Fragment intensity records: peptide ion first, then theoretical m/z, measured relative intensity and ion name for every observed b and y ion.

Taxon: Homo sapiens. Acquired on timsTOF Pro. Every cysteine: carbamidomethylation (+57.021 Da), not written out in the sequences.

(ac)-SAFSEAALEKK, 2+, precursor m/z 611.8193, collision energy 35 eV
275.208,832 <y2>
404.250,649 <y3>
435.187,562 <b4>
517.334,876 <y4>
564.230,474 <b5>
588.372,759 <y5>
635.267,431 <b6>
659.409,562 <y6>
788.451,255 <y7>
875.483,1000 <y8>
1022.552,394 <y9>
1093.589,314 <y10>

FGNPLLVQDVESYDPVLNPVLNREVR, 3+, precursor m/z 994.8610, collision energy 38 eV
491.793,488 <y8^2+>
529.277,542 <b5>
642.361,488 <b6>
703.417,567 <y12^2+>
741.429,262 <b7>
869.488,55 <b8>
885.979,226 <y15^2+>
950.500,421 <y16^2+>
984.515,360 <b9>
1000.034,1000 <y17^2+>
1057.547,792 <y18^2+>
1083.583,494 <b10>
1121.577,116 <y19^2+>
1171.111,476 <y20^2+>
1227.653,542 <y21^2+>
1299.658,55 <b12>
1332.721,354 <y23^2+>

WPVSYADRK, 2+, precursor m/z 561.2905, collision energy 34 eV
303.214,326 <y2>
470.240,601 <b4>
489.278,487 <y4>
633.303,378 <b5>
652.341,1000 <y5>
819.367,471 <b7>
838.442,409 <y7>

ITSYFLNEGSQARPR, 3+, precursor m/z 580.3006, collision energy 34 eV
272.172,205 <y2>
386.215,187 <y7^2+>
450.736,252 <y8^2+>
465.234,200 <b4>
499.310,148 <y4>
507.757,242 <y9^2+>
564.299,405 <y10^2+>
637.834,343 <y11^2+>
719.365,296 <y12^2+>
762.881,1000 <y13^2+>
771.422,242 <y7>
813.405,293 <y14^2+>
900.465,62 <y8>
1014.508,127 <y9>
1127.592,140 <y10>
1240.584,94 <b11>

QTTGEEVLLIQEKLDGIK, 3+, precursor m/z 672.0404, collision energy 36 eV
260.197,647 <y2>
317.218,1000 <y3>
465.766,781 <y8^2+>
545.329,857 <y5>
578.850,810 <y10^2+>
635.392,962 <y11^2+>
673.424,733 <y6>
684.927,686 <y12^2+>
802.467,609 <y7>
858.420,752 <b8>
930.525,467 <y8>
1043.609,867 <y9>

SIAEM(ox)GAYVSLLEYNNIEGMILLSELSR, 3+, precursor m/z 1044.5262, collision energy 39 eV
504.278,730 <y4>
548.238,754 <b5>
591.310,770 <y5>
624.337,683 <y11^2+>
676.297,286 <b7>
704.394,1000 <y6>
817.478,381 <y7>
839.360,778 <b8>
930.562,540 <y8>
938.429,476 <b9>
940.975,540 <y16^2+>
997.517,960 <y17^2+>
1025.461,71 <b10>
1097.575,564 <y19^2+>
1118.624,587 <y10>
1247.666,556 <y11>
1380.672,564 <b13>

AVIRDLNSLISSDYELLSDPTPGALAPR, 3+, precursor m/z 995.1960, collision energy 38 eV
341.206,751 <y7^2+>
343.209,242 <y3>
491.788,886 <b9^2+>
541.285,678 <y11^2+>
548.330,826 <b10^2+>
654.370,597 <y13^2+>
681.404,530 <y7>
692.875,725 <b13^2+>
774.407,651 <b14^2+>
782.452,188 <y8>
838.928,490 <b15^2+>
869.484,309 <b8>
879.505,517 <y9>
895.470,1000 <b16^2+>
952.012,570 <b17^2+>
982.568,181 <b9>
995.528,282 <b18^2+>
1053.042,826 <b19^2+>
1081.564,523 <y11>
1095.652,315 <b10>
1152.092,396 <b21^2+>
1194.648,349 <y12>
1264.648,557 <b24^2+>

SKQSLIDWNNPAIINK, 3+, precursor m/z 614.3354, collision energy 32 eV
328.211,917 <y6^2+>
329.200,678 <b6^2+>
344.193,686 <b3>
374.240,1000 <y3>
487.324,488 <y4>
558.361,455 <y5>
655.414,446 <y6>
657.393,355 <b6>
769.457,207 <y7>
772.420,463 <b7>
883.500,587 <y8>
958.499,521 <b8>
1072.542,397 <b9>
1186.585,215 <b10>

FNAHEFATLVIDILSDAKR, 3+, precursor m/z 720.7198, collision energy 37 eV
374.251,580 <y3>
459.256,476 <y8^2+>
489.278,333 <y4>
515.798,929 <y9^2+>
576.310,714 <y5>
689.394,913 <y6>
802.478,778 <y7>
817.363,1000 <b7>
917.505,643 <y8>
918.410,302 <b8>
1030.589,95 <y9>
1031.495,428 <b9>
1130.563,437 <b10>
1358.674,175 <b12>

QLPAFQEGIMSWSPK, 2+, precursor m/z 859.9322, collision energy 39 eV
331.198,395 <y3>
557.308,1000 <b5>
604.309,401 <y5>
685.367,186 <b6>
735.349,299 <y6>
814.409,443 <b7>
905.455,305 <y8>
1034.498,587 <y9>
1162.556,216 <y10>
1309.625,270 <y11>

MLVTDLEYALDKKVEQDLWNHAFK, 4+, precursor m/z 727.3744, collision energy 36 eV
245.132,684 <b2>
365.218,624 <y3>
502.277,436 <y4>
616.320,376 <y5>
644.309,77 <y10^2+>
673.359,77 <b6>
693.844,77 <y11^2+>
757.891,769 <y12^2+>
802.399,504 <y6>
802.401,282 <b7>
821.939,1000 <y13^2+>
874.961,744 <b15^2+>
971.513,915 <y16^2+>
1030.510,333 <y8>
1053.044,761 <y17^2+>
1053.045,727 <b18^2+>
1117.566,530 <y18^2+>
1231.621,675 <y20^2+>
1282.145,539 <y21^2+>
1287.612,607 <y10>

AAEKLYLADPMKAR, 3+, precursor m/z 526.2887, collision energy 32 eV
374.251,688 <y3>
451.250,929 <y8^2+>
488.261,428 <b9^2+>
505.292,544 <y4>
513.303,688 <b5>
602.344,1000 <y5>
676.366,366 <b6>
717.371,491 <y6>
788.408,706 <y7>
789.451,223 <b7>
901.492,384 <y8>

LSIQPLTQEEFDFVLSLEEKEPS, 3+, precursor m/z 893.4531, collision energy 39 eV
314.207,939 <b3>
442.266,951 <b4>
460.240,110 <y4>
539.319,610 <b5>
589.283,329 <y5>
652.403,829 <b6>
753.451,841 <b7>
831.409,866 <y7>
834.904,110 <y14^2+>
918.441,1000 <y8>
1119.047,866 <y19^2+>

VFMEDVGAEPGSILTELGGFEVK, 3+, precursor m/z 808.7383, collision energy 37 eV
375.224,417 <y3>
378.185,328 <b3>
507.227,510 <b4>
522.292,647 <y4>
546.800,480 <y10^2+>
579.314,1000 <y5>
603.342,441 <y11^2+>
622.254,363 <b5>
636.335,838 <y6>
721.323,274 <b6>
723.896,863 <y14^2+>
749.419,279 <y7>
778.344,323 <b7>
849.381,270 <b8>
852.446,255 <y17^2+>
878.462,544 <y8>
901.980,250 <y18^2+>
978.424,319 <b9>
979.509,485 <y9>
1092.594,191 <y10>
1132.498,270 <b11>
1205.678,299 <y11>
1219.530,377 <b12>
1445.698,348 <b14>
1446.784,54 <y14>